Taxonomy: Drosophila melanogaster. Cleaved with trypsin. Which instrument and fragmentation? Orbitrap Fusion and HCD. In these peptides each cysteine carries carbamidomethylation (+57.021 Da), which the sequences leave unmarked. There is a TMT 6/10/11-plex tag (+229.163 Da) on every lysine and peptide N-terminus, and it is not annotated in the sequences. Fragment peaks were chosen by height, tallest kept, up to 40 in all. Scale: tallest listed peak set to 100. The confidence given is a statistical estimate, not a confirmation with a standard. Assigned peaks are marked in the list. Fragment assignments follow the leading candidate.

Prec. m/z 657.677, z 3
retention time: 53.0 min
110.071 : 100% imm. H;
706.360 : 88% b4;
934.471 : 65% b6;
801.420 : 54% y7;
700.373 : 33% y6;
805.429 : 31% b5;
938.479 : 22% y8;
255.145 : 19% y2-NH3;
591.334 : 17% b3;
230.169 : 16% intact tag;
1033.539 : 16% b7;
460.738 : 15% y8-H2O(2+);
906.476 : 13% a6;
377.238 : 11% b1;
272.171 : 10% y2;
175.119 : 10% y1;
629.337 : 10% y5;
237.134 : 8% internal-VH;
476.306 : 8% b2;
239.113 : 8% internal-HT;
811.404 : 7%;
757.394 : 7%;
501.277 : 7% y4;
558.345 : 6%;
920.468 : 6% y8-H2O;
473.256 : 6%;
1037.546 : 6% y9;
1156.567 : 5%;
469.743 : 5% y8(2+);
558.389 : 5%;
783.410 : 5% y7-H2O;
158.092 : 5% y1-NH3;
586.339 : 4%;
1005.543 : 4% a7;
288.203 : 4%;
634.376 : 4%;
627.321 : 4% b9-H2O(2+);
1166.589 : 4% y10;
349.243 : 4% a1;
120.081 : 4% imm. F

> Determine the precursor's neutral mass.
In daltons, 1970.009, from (m/z − 1.00728) × 3.

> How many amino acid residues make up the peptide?
15 residues in total.

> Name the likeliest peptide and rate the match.
* FVDDVEVHTAQTQPR - 99%

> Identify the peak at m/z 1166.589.
The signal at m/z 1166.589 corresponds to y10, namely the last 10 residues (EVHTAQTQPR), charge 1+.